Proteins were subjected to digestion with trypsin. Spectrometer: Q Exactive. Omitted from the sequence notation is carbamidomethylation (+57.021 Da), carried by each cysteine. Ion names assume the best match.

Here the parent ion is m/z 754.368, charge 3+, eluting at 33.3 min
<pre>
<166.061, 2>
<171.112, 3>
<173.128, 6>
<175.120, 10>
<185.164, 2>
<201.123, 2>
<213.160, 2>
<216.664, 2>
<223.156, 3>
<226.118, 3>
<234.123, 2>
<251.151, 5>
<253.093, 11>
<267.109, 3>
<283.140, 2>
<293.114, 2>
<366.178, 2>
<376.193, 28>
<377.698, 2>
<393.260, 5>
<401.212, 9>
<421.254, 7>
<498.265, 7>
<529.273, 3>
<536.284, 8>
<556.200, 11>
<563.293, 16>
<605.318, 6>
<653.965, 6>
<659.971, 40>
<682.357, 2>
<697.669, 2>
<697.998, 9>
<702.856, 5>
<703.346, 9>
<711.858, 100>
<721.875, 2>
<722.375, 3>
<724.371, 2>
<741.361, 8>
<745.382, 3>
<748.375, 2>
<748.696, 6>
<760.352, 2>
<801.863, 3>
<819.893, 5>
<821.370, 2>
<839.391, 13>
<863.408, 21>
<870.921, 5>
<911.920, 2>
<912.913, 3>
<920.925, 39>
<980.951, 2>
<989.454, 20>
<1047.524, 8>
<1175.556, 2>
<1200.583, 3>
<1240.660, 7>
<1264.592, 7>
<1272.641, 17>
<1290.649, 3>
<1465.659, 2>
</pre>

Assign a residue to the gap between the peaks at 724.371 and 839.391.
gap=115.020; residue=aspartate (D); residue mass=115.027

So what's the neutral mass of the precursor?
2260.082 Da = 3 × (m/z − 1.00728).

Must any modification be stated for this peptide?
No.

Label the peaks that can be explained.
- b2, 171.112
- y1, 175.120
- IH-CO internal, 223.156
- IH internal, 251.151
- HD internal, 253.093
- IHD internal, 366.178
- y4, 376.193
- a4, 393.260
- b4, 421.254
- b5, 536.284
- y10^2, 563.293
- y18^3, 659.971
- PAELRD internal, 682.357
- y19^3, 697.669
- y13-H2O^2, 702.856
- b13^2, 703.346
- y13^2, 711.858
- b7, 724.371
- y7, 741.361
- precursor-H2O^3, 748.375
- precursor-NH3^3, 748.696
- y14-H2O^2, 760.352
- y15^2, 819.893
- b8-H2O, 821.370
- b8, 839.391
- y16^2, 863.408
- y17-H2O^2, 911.920
- y17^2, 920.925
- y18-NH3^2, 980.951
- y18^2, 989.454

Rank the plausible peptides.
* GLIHDSTDPAELRDHLDSGGR - 0.99